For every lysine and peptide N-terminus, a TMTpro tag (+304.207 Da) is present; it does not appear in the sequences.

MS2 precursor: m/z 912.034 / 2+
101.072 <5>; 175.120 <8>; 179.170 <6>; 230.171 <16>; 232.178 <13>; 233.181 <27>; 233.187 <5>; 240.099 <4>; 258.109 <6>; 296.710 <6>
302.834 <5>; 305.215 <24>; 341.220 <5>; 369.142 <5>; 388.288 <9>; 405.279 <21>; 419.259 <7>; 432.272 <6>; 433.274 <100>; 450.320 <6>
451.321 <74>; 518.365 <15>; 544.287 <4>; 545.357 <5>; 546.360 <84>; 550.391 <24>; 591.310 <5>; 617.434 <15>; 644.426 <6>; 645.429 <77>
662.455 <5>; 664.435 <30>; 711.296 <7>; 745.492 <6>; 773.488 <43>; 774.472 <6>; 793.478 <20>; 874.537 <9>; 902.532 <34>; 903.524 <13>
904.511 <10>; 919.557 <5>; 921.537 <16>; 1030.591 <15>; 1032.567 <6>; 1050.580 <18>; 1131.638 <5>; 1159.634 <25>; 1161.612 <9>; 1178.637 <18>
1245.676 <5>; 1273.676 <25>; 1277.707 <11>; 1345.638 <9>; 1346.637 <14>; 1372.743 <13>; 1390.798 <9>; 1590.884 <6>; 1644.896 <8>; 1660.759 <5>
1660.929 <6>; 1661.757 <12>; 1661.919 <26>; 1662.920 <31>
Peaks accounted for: y1 451.321, y2 550.391, y3 664.435, y4 793.478, y5 921.537, y6 1050.580, y7 1178.637, y8 1277.707, y9 1390.798, b1 433.274, b2 546.360, b3 645.429, b4 773.488, b5 902.532, b6 1030.591, b7 1159.634, b8 1273.676, b9 1372.743, y5-NH3 904.511, y6-H2O 1032.567, y7-NH3 1161.612, a1 405.279, a2 518.365, a3 617.434, a4 745.492, a5 874.537, a7 1131.638, a8 1245.676, precursor-NH3^2 903.524, QE-H2O internal 240.099, QE internal 258.109, LVQ internal 341.220, immonium Q 101.072, cleaved tag 305.215
ID: QLVQEQENVK
Conf.: 0.99
Elemental formula: C67[13C]14H137N17[15N]4O25; Calculated monoisotopic mass: 1822.0446 Da; Explained intensity: 74%; Backbone bonds with an ion: 9 of 9; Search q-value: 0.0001; Taxon: Mus musculus; Measured neutral mass: 1822.053 Da

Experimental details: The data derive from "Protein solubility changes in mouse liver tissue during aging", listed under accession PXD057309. The specimen is from Mus musculus. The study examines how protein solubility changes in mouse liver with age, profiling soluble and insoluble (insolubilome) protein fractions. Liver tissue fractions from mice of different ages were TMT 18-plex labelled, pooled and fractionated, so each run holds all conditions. Experimental condition: run type: fraction series; material: liver; fraction: 31. The peptides result from digestion with trypsin. Which instrument and fragmentation? Orbitrap Exploris 480 and HCD.